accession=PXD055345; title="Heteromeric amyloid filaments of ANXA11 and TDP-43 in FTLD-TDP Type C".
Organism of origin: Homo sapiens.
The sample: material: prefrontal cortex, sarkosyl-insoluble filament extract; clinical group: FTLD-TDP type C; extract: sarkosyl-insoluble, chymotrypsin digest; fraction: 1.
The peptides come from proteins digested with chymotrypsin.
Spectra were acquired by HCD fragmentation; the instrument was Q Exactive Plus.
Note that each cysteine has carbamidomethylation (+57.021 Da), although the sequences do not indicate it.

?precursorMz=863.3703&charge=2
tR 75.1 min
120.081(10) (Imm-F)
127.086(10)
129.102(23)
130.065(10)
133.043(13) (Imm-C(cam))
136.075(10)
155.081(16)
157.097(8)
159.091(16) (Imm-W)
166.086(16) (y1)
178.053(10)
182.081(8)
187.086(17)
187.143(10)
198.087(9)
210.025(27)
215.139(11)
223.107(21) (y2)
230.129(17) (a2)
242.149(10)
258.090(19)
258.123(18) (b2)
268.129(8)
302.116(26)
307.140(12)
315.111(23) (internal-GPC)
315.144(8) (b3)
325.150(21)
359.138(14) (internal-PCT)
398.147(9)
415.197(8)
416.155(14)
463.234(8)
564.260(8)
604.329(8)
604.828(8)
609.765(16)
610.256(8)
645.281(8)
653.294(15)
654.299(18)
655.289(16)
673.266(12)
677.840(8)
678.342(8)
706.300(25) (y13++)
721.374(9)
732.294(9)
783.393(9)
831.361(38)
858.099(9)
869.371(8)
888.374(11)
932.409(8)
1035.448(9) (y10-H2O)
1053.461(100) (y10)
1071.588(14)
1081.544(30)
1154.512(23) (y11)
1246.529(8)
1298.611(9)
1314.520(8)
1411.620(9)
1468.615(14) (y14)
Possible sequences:
1) AWGPCTPSSKDCGVGF, probability 0.99
Modifications: only the fixed ones; Calculated mass: 1724.7287 Da; Error: -1.5 ppm; Matched intensity: 35%; Backbone bonds with an ion: 6 of 15; Protein: Midkine (MDK, P21741); Species: Homo sapiens; Neutral mass: 1724.726 Da; Order taken from the database: A1-W2, P4-C5, P7-V14